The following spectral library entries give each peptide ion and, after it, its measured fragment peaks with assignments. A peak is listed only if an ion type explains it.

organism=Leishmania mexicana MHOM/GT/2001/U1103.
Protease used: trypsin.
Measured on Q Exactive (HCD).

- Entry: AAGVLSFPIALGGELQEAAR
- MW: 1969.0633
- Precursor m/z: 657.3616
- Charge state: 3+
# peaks
183.149,30 int. PI-CO
187.072,4 int. GE
200.103,29 b3
201.123,5 int. LS
211.144,18 int. PI
228.135,3 int. AGV
229.130,5 y2-NH3
242.150,6 int. LQ
244.093,21 int. GGE
271.178,22 a4
282.182,25 int. PIA
299.173,15 b4
300.163,3 y3-NH3
317.193,23 y3
446.235,23 y4
557.267,16 y5-NH3
574.293,35 y5
628.349,5 b7-H2O
646.358,11 b7
687.380,35 y6
816.422,5 y7
873.438,26 y8
930.464,100 y9
1043.548,25 y10
1114.592,44 y11
1324.720,8 y13
//
Assignment confidence: very strong, 99%

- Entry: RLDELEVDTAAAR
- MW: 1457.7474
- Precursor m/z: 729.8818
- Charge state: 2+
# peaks
214.118,18 int. AAA
229.130,15 y2-NH3
270.192,9 b2
300.166,12 y3-NH3
368.193,20 b3-NH3
385.219,58 b3
489.278,100 y5
497.236,15 b4-NH3
514.259,17 b4
604.304,10 y6
627.346,12 b5
703.373,23 y7
721.368,53 prec-NH3(2+)
739.357,19 b6-NH3
756.389,38 b6
832.410,14 y8
855.455,14 b7
945.502,23 y9
953.454,28 b8-NH3
970.483,82 b8
1053.513,10 b9-H2O
1071.534,10 b9
1074.547,36 y10
1114.569,9 a10
1142.570,9 b10
1185.613,11 a11
1189.579,20 y11
1213.605,13 b11
1256.646,12 a12
1284.646,9 b12
1302.660,18 y12
//
Assignment confidence: very strong, 99%

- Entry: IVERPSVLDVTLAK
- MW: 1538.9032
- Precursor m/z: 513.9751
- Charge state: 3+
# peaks
185.165,59 a2
213.160,25 b2
218.150,48 y2
331.234,17 y3
432.284,18 y4
473.283,100 y9(2+)
646.373,22 y6
682.389,30 b6
753.462,34 a7
781.462,31 b7
1181.683,16 y11-NH3
//
Assignment confidence: very strong, 99%

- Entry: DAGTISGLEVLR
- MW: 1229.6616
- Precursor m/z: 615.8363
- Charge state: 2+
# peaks
187.072,25 b2
244.093,12 b3
271.177,6 y2-NH3
288.202,2 y2
317.145,2 a4
327.130,22 b4-H2O
345.141,9 b4
387.190,8 int. SGLE
387.271,7 y3
440.211,2 b5-H2O
516.314,9 y4
629.398,5 y5
686.419,30 y6
755.437,3 y7-H2O
773.451,100 y7
886.534,34 y8
987.579,9 y9
1044.603,14 y10
//
Assignment confidence: very strong, 99%

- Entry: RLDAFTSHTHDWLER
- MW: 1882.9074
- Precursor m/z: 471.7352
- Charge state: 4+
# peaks
225.098,24 int. SH
239.114,12 int. HT
253.093,10 int. HD
304.161,16 y2
308.133,6 int. TSH-H2O
326.145,10 int. TSH
354.143,6 int. THD
368.192,8 b3-NH3
385.219,100 b3
417.245,35 y3
428.210,5 y6(2+)
428.262,14 a4
456.256,94 b4
538.255,9 y8-H2O(2+)
575.327,18 a5
603.324,68 b5
641.306,8 b11(2+)
718.351,22 y5
791.405,7 b7
855.411,29 y6
956.458,32 y7
//
Assignment confidence: very strong, 99%